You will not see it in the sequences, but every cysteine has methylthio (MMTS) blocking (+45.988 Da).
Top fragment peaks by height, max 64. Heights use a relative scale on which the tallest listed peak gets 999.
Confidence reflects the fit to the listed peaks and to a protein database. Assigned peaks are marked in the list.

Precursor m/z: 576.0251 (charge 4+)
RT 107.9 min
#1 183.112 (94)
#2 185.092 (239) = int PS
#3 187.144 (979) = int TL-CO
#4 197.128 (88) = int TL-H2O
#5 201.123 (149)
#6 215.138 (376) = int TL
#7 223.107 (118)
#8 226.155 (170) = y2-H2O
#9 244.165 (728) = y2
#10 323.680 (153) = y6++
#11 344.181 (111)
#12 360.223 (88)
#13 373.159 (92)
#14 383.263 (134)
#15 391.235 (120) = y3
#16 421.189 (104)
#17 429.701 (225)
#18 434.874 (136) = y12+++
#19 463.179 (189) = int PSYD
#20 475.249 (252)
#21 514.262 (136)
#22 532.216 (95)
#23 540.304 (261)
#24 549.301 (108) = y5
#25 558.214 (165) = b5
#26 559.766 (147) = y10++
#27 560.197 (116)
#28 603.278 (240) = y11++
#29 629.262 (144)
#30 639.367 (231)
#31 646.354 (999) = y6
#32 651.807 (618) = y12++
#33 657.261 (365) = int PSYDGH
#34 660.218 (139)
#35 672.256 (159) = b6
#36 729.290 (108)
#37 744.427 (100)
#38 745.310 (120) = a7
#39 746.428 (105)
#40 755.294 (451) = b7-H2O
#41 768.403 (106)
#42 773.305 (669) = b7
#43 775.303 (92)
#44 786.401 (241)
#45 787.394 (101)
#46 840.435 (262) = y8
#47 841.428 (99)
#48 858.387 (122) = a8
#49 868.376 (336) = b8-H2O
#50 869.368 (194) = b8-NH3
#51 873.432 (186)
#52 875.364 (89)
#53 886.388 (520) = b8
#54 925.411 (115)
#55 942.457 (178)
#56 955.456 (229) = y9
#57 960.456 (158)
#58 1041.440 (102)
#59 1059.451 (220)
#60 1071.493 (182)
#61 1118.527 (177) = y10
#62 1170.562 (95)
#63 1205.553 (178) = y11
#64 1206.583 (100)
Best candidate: LCSHANTLLPSYDGHPASFPK
Estimated confidence: confident
Molecular formula: C102H153N27O30S2
Monoisotopic mass: 2300.0718 Da
Share of listed intensity explained: 65%
Protein: Arrestin-related trafficking adapter 3 (ALY2, P47029)
Residues: 528-548
Species: Saccharomyces cerevisiae
Neutral mass: 2300.071 Da
Residues the ladder does not order: L1-A5, G14-H15, A17-S18, P20-K21

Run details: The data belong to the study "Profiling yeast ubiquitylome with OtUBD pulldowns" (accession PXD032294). This sample is of Saccharomyces cerevisiae origin. Sample details: material: whole cell lysate, affinity pulldown eluate; medium: YPD; time: mid-exponential phase. Digestion enzyme: trypsin. Spectrometer: Q Exactive.